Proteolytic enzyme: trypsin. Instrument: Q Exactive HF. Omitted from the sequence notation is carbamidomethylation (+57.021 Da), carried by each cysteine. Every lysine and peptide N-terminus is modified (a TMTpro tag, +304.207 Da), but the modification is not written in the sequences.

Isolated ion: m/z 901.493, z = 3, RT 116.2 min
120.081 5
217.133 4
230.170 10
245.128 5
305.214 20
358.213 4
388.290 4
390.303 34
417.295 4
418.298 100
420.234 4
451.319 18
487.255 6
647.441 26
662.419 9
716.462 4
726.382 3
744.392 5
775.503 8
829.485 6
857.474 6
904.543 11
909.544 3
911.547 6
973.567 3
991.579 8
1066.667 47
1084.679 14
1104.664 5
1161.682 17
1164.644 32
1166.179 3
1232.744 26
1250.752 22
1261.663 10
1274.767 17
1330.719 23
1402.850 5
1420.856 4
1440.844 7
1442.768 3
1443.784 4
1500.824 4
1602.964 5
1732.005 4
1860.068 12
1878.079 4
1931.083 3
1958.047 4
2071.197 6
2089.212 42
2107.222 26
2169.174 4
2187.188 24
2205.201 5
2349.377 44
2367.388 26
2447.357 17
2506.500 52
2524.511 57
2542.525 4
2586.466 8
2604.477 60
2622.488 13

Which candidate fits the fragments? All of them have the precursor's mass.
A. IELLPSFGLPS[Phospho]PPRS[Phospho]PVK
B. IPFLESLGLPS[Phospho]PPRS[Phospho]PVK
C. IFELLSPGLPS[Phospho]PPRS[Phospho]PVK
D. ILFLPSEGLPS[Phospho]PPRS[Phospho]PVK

B - IPFLESLGLPS[Phospho]PPRS[Phospho]PVK. b and y ions matched in the spectrum: 7 for A, 11 for B, 7 for C and 7 for D.

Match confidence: very high
Fragment annotation:
* 120.08 = imm. F
* 217.13 = int. PF-CO
* 245.13 = int. PF
* 305.21 = intact tag
* 358.21 = int. PFL
* 390.30 = a1
* 418.30 = b1
* 451.32 = y1
* 487.26 = int. PFLE
* 647.44 = y3
* 662.42 = b3
* 716.46 = y4-H3PO4
* 775.50 = b4
* 904.54 = b5
* 973.57 = b6-H2O
* 991.58 = b6
* 1066.67 = y7-H3PO4
* 1104.66 = b7
* 1161.68 = b8
* 1164.64 = y7
* 1274.77 = b9
* 1330.72 = y9-H3PO4
* 1440.84 = b11-H3PO4
* 1500.82 = y11-H3PO4
* 1958.05 = b15-H3PO4
* 2187.19 = y17-H3PO4